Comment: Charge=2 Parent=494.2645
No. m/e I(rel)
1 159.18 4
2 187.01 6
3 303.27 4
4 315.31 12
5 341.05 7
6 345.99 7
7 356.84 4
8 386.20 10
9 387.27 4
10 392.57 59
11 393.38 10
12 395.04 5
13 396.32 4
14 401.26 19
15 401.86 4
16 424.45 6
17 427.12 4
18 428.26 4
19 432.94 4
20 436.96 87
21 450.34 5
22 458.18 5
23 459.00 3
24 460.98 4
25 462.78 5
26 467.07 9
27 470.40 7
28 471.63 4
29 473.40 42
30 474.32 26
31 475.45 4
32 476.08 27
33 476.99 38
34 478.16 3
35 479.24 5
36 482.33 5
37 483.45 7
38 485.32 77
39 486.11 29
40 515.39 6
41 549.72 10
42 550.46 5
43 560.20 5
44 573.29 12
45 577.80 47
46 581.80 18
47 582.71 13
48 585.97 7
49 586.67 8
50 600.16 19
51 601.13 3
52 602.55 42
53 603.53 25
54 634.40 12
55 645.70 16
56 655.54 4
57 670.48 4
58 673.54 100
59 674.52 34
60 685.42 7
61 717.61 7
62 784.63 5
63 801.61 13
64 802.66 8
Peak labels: 303.27: y2 | 473.40: y4 | 602.55: y5 | 673.54: y6 | 801.61: y7 | 436.96: y8++ | 315.31: b3 | 386.20: b4 | 515.39: b5 | 685.42: b7 | 655.54: y6-H2O | 784.63: y7-NH3 | 159.18: a2 | 485.32: p-H2O++ | 674.52: y6 isotope | 802.66: y7 isotope
Possible identities:
* DAQAEAVKR 0.99
Modified residues: none
Calculated monoisotopic mass: 986.5145 Da
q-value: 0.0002
Protein: TRASH domain-containing protein (SELMODRAFT_150540, D8QZE9)
Organism: Selaginella moellendorffii
Precursor neutral mass: 986.514 Da
Residues whose order the peaks leave open: A6-V7, K8-R9

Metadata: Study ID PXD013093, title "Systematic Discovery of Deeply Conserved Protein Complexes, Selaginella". The sample is from Selaginella moellendorffii. Digestion of the proteins employed trypsin. The instrument was Orbitrap Fusion Lumos. Fragment tolerance: 0.5 m/z.